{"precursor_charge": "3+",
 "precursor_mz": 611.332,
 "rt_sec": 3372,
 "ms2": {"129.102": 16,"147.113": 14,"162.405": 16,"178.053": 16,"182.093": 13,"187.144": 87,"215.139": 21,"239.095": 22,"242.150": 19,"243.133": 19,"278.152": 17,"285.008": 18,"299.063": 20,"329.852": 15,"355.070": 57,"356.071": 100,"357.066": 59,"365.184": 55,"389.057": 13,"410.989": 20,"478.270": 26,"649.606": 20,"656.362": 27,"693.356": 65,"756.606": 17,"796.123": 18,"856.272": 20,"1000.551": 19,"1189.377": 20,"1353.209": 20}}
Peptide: TLQALEIELQSQLSMK - 90%
Molecular formula: C79H138N20O27S; Share of listed intensity explained: 38%; Bond coverage: 7 of 15; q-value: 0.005; Observed mass: 1830.974 Da; Order not shown by the fragments: T1-L2, Q3-E6, I7-Q10, S11-Q12
Ions assigned: 129.102 = y1-H2O; 147.113 = y1; 187.144 = a2; 215.139 = b2; 278.152 = y2; 365.184 = y3; 478.270 = y4; 656.362 = b6; 693.356 = y6

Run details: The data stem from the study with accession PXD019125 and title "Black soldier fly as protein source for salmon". The origin of the sample is Salmo salar. Skin mucus soluble protein (20 µg in PBS, pH 8 with ammonium bicarbonate) digested with trypsin overnight; nanoLC (Ultimate 3000) coupled to Q Exactive LC-MS/MS; MaxQuant label-free (MaxLFQ) quantification against salmon proteome. The sample: material: skin mucus; time: 7 weeks of feeding. The protein sample was treated with trypsin for digestion. Spectra were recorded on Q Exactive using HCD fragmentation.